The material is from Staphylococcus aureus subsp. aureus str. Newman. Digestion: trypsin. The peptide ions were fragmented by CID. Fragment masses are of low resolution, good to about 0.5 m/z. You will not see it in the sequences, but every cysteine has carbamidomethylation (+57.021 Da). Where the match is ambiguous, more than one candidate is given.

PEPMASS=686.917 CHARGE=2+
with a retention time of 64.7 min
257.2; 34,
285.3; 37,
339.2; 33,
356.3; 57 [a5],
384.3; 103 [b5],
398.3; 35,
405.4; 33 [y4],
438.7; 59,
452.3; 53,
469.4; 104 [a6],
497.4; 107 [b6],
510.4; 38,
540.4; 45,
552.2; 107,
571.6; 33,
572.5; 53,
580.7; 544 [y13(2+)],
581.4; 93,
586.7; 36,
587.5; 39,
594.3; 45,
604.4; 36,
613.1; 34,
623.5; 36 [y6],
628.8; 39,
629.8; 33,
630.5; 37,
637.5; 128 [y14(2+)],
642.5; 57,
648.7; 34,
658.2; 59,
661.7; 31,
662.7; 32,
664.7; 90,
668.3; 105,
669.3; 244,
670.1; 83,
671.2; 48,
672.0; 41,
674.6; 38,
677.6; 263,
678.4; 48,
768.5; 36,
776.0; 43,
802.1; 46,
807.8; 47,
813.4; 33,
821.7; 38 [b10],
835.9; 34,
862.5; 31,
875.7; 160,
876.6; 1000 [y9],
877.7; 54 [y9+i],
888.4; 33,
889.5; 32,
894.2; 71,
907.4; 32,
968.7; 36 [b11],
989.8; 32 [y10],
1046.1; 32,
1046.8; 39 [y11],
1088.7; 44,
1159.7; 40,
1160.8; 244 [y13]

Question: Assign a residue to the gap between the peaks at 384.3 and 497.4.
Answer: The observed gap, 113.1, agrees with the residue mass of leucine or isoleucine (L/I), 113.1.

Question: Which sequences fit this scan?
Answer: VIGGGLPVGAFGGK[+8.0142]K[+8.0142]
Assignment confidence: 99%

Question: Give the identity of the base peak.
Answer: m/z: 876.6 | Ion: y9 | Description: the last 9 residues (PVGAFGGKK), charge 1+

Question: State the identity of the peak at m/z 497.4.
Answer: The ion observed at m/z 497.4 is b6. It represents the first 6 residues (VIGGGL), charge 1+.

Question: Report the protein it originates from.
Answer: Glutamate-1-semialdehyde 2,1-aminomutase 1 (hemL1, A6QHK1), residues 268 to 282.